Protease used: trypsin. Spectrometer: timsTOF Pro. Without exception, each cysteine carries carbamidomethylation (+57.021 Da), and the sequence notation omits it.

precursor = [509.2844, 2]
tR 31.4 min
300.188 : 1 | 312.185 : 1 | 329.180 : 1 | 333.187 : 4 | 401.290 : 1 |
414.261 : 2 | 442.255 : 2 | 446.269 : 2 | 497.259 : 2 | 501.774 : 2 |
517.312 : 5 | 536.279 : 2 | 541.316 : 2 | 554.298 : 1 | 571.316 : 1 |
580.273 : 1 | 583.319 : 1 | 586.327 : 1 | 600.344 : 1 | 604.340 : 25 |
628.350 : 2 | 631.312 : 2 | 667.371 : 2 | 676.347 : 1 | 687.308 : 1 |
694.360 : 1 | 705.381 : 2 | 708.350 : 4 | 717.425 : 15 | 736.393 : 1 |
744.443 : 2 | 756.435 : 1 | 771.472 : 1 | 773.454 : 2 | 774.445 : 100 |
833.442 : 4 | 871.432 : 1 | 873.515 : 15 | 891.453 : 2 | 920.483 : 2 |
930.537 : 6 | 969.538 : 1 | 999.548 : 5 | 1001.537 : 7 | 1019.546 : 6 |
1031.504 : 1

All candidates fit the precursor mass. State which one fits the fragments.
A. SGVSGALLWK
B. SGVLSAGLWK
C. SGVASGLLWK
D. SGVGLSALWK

Answer: D

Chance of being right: 0.99
Fragment assignments: {"774.445": "y7", "604.340": "y5", "717.425": "y6", "873.515": "y8", "930.537": "y9", "517.312": "y4", "333.187": "y2", "446.269": "y3", "667.371": "b8-H2O", "586.327": "y5-H2O", "329.180": "internal-GLSA", "554.298": "b7-H2O", "756.435": "y7-H2O"}